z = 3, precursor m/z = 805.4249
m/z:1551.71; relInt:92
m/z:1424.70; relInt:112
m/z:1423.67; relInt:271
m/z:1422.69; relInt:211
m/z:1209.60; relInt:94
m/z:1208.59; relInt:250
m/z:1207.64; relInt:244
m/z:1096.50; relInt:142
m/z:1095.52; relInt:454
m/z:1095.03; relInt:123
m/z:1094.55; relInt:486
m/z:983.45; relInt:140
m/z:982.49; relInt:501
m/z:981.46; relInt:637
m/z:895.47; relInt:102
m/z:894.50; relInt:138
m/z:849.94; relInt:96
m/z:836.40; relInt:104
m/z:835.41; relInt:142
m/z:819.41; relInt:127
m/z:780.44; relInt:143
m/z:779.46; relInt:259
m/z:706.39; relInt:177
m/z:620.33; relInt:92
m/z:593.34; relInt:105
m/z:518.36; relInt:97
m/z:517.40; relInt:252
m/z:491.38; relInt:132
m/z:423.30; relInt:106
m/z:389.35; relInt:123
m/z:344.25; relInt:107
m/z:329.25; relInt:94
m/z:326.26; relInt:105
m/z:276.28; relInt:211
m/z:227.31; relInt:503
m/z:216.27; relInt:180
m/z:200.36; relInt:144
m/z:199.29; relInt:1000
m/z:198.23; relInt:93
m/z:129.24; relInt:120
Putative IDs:
1. LLAGSQFFQSQLISDFDKLEK 0.99
Formula: C111H172N26O34
Calculated monoisotopic mass: 2413.2529 Da
Precursor error: -0.0 ppm
Share of listed intensity explained: 56%
Bonds covered: 9 of 20
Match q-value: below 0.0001
Measured neutral mass: 2413.253 Da
Residues whose order the peaks leave open: A3-F7, F8-Q9, S10-I13, F16-D17, E20-K21
Fragment annotation:
129.24 → y1-H2O
199.29 → a2
227.31 → b2
276.28 → y2
389.35 → y3
491.38 → y8^2
517.40 → y4
518.36 → y4 M+1
779.46 → y6
780.44 → y6 M+1
849.94 → y14^2
894.50 → y7
981.46 → y8
982.49 → y8 M+1
1095.03 → y19^2
1207.64 → b11 or y10
1422.69 → y12

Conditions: The origin of the sample is Trichodesmium erythraeum IMS101. Recorded for this sample: strain: IMS101. Digest: trypsin. Recorded on Orbitrap Fusion. Low-resolution MS/MS; allow 0.5 m/z on fragment masses.